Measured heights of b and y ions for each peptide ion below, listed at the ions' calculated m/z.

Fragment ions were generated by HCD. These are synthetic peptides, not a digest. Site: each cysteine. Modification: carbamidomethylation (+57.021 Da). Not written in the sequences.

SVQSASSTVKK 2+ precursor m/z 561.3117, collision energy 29
147.113 : 8% "y1";
187.108 : 43% "b2";
275.208 : 10% "y2";
315.166 : 21% "b3";
374.276 : 2% "y3";
402.198 : 6% "b4";
404.232 : 1% "y8²⁺";
468.261 : 70% "y9²⁺";
473.235 : 3% "b5";
475.324 : 3% "y4";
517.796 : 9% "y10²⁺";
562.356 : 8% "y5";
649.388 : 32% "y6";
720.425 : 30% "y7";
807.457 : 100% "y8";
935.516 : 78% "y9"

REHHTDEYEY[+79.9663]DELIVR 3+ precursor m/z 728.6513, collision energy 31
175.119 : 64% "y1";
274.187 : 14% "y2";
280.638 : 12% "b4²⁺";
331.162 : 12% "b5²⁺";
387.271 : 17% "y3";
388.675 : 100% "b6²⁺";
423.210 : 41% "b3";
453.197 : 77% "b7²⁺";
500.355 : 14% "y4";
534.728 : 45% "b8²⁺";
560.269 : 34% "b4";
599.250 : 71% "b9²⁺";
629.398 : 17% "y5";
640.284 : 38% "y9²⁺";
720.764 : 12% "b10²⁺";
744.425 : 46% "y6";
776.343 : 14% "b6";
778.278 : 43% "b11²⁺";
842.799 : 48% "b12²⁺";
881.372 : 21% "y13²⁺";
899.341 : 15% "b13²⁺";
905.386 : 21% "b7";
987.455 : 74% "y7";
1116.497 : 48% "y8";
1279.561 : 18% "y9"

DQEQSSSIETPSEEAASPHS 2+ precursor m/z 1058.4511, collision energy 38
243.109 : 73% "y2";
244.093 : 100% "b2";
340.162 : 92% "y3";
373.135 : 51% "b3";
427.194 : 25% "y4";
498.231 : 16% "y5";
501.194 : 13% "b4";
569.268 : 22% "y6";
588.226 : 10% "b5";
698.310 : 14% "y7";
827.353 : 7% "y8";
914.385 : 7% "y9";
1011.438 : 45% "y10";
1112.485 : 12% "y11"

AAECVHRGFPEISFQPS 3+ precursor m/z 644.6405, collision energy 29
106.050 : 2% "y1";
143.081 : 2% "b2";
203.103 : 100% "y2";
441.206 : 1% "b8²⁺";
514.740 : 6% "b9²⁺";
627.788 : 25% "b11²⁺";
668.282 : 1% "b6";
684.330 : 22% "b12²⁺";
727.846 : 25% "b13²⁺";
801.380 : 9% "b14²⁺";
824.383 : 3% "b7";
865.409 : 23% "b15²⁺";
1028.473 : 17% "b9";
1254.568 : 2% "b11";
1367.652 : 1% "b12";
1601.753 : 1% "b14"

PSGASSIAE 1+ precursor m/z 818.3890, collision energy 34
148.060 : 4% "y1";
185.092 : 22% "b2";
219.098 : 14% "y2";
242.114 : 50% "b3";
313.151 : 100% "b4";
332.182 : 3% "y3";
400.183 : 50% "b5";
487.215 : 34% "b6";
600.299 : 18% "b7";
671.336 : 8% "b8"

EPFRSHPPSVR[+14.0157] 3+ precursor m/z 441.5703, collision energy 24
189.135 : 2% "y1";
236.648 : 3% "y4²⁺";
285.174 : 100% "y5²⁺";
375.235 : 2% "y3";
377.685 : 6% "b6²⁺";
426.212 : 2% "b7²⁺";
472.288 : 27% "y4";
548.804 : 4% "y9²⁺";
569.341 : 23% "y5";
597.331 : 4% "y10²⁺";
754.363 : 26% "b6"

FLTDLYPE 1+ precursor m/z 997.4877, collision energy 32
245.113 : 100% "y2";
261.160 : 45% "b2";
362.207 : 13% "b3";
408.177 : 27% "y3";
477.234 : 72% "b4";
590.318 : 24% "b5";
753.382 : 8% "b6"

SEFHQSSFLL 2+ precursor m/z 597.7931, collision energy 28
132.102 : 39% "y1";
217.082 : 4% "b2";
245.186 : 39% "y2";
402.170 : 3% "b7²⁺";
475.704 : 5% "b8²⁺";
501.209 : 9% "b4";
532.246 : 6% "b9²⁺";
629.268 : 20% "b5";
716.300 : 18% "b6";
803.332 : 33% "b7";
950.400 : 100% "b8";
978.504 : 4% "y8";
1063.484 : 42% "b9"

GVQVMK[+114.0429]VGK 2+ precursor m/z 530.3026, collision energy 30
147.113 : 13% "y1";
157.097 : 41% "b2";
204.134 : 35% "y2";
285.156 : 78% "b3";
303.203 : 34% "y3";
338.694 : 5% "y5²⁺";
384.224 : 16% "b4";
452.258 : 15% "y7²⁺";
501.792 : 6% "y8²⁺";
515.265 : 4% "b5";
545.341 : 39% "y4";
676.381 : 100% "y5";
757.403 : 6% "b6";
775.449 : 95% "y6";
856.471 : 4% "b7";
903.508 : 44% "y7";
913.492 : 2% "b8"

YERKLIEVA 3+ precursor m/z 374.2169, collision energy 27
189.123 : 10% "y2";
289.158 : 1% "b4²⁺";
293.113 : 13% "b2";
345.700 : 16% "b5²⁺";
402.242 : 35% "b6²⁺";
449.214 : 11% "b3";
466.764 : 100% "b7²⁺";
479.290 : 1% "y8²⁺";
516.298 : 45% "b8²⁺";
577.309 : 12% "b4";
690.393 : 30% "b5";
803.477 : 19% "b6";
932.520 : 25% "b7"